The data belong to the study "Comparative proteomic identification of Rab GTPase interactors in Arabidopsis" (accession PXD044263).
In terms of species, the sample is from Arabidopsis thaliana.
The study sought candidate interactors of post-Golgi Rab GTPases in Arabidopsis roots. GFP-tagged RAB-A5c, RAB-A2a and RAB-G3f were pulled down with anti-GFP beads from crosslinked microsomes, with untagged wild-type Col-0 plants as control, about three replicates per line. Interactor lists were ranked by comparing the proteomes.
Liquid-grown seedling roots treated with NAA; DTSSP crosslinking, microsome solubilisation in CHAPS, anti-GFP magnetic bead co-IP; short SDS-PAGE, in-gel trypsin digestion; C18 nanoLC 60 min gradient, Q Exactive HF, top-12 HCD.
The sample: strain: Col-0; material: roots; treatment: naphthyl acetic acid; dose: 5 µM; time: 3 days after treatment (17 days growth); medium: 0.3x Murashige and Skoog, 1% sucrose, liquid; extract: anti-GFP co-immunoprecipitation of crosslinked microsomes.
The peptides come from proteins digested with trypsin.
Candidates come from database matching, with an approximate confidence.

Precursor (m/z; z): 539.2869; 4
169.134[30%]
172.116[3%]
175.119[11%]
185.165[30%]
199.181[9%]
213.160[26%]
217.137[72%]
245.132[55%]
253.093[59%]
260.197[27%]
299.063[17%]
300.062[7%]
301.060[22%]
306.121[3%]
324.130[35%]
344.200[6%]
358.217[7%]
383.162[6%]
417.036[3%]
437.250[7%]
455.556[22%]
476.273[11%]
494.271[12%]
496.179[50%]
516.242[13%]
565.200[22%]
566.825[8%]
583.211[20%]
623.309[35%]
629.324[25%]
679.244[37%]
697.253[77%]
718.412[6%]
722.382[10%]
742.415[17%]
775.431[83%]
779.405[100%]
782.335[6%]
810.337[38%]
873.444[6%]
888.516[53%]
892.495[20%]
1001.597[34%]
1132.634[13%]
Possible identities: {"DHAD[Carbamidomethyl]SNIVIMLIGNKTDLK": 0.90}
Modifications: carbamidomethylation on D4 | Monoisotopic mass: 2153.1151 Da | Mass error: +1.6 ppm | Intensity explained: 67% | Backbone bonds with an ion: 13 of 18 | Observed mass: 2153.118 Da
Assignments: 260.197 [y2 +LK], 476.273 [y4 +TD], 718.412 [y6 +NK], 775.431 [y7 +G], 888.516 [y8 +I], 1001.597 [y9 +L], 1132.634 [y10 +M], 566.825 [y10^2], 253.093 [b2 +DH], 324.130 [b3 +A], 496.179 [b4 +D[Carbamidomethyl]], 583.211 [b5 +S], 697.253 [b6 +N], 810.337 [b7 +I], 306.121 [b3-H2O], 565.200 [b5-H2O], 679.244 [b6-H2O], 185.165 [internal IV-CO], 213.160 [internal IV], 217.137 [internal IM-CO], 245.132 [internal IM], 344.200 [internal VIM], 358.217 [internal IML]